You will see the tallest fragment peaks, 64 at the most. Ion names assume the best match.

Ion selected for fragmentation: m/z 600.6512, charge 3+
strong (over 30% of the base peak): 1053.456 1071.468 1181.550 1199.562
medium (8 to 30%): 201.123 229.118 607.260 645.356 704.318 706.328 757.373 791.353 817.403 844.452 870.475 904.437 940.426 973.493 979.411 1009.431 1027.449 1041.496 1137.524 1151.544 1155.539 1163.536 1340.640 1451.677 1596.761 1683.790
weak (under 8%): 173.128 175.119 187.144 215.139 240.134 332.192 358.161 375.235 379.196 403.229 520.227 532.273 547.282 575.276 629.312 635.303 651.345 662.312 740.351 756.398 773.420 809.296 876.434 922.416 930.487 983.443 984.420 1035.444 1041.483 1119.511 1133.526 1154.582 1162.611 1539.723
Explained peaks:
332.192  y3 +ANK
403.229  y4 +A
532.273  y5 +E
645.356  y6 +I
773.420  y7 +Q
844.452  y8 +A
973.493  y9 +E
358.161  b3 +EID
215.139  a2
Top hit: EIDLKDLEAQIEAANK
Conf.: 90%
Also possible: nothing close
Mods: none; Monoisotopic mass: 1798.9313 Da; Precursor error: +0.3 ppm; Protein: Myosin-10 (MYH10, P35580); Position in protein: 1623-1638; Organism: Homo sapiens; Neutral mass: 1798.932 Da; Cleavage: one end was not made by the enzyme; Residues the ladder does not order: E1-D3, L4-L7, A14-K16

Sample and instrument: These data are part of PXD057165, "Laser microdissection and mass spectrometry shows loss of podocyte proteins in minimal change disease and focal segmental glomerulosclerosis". Source organism: Homo sapiens. Sample conditions: material: kidney glomeruli (laser-microdissected, FFPE biopsy); clinical group: membranous nephropathy. The digesting enzyme was trypsin. Spectra from Q Exactive.